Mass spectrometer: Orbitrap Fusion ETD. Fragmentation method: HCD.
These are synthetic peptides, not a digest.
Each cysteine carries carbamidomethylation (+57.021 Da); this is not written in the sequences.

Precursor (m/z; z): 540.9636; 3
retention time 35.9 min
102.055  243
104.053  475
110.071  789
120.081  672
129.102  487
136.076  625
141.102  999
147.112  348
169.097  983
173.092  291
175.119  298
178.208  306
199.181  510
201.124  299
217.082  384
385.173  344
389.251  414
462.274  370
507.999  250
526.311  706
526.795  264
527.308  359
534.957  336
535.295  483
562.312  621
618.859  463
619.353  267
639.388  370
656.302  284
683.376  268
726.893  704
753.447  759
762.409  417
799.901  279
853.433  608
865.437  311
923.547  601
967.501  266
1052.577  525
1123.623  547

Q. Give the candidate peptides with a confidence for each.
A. PASEIAEGLNLHTIR
Confidence: high
Alternatives: none close

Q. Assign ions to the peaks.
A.
mz,ion
141.102,a2
169.097,b2
110.071,immonium H
753.447,y6
526.311,y4
726.893,y13²⁺
562.312,y10²⁺
923.547,y8
1123.623,y10
1052.577,y9
535.295,prec-NH3³⁺
618.859,y11²⁺
762.409,y14²⁺
389.251,y3
217.082,int. SE
639.388,y5
462.274,y8²⁺
527.308,y4+i
385.173,b4
534.957,prec-H2O³⁺
175.119,y1
683.376,y12²⁺
619.353,y11²⁺+i
526.795,y9²⁺
102.055,immonium E

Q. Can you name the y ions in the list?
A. y1, y3, y4, y5, y6, y8, y9, y10, y11, y12, y13 and y14.

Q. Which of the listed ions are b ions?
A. b2 and b4.

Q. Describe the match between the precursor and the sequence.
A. Theory gives m/z 540.9616; the error is then +3.6 ppm.

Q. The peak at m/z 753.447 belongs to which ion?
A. mz=753.447; ion=y6; description=the last 6 residues (NLHTIR), charge 1+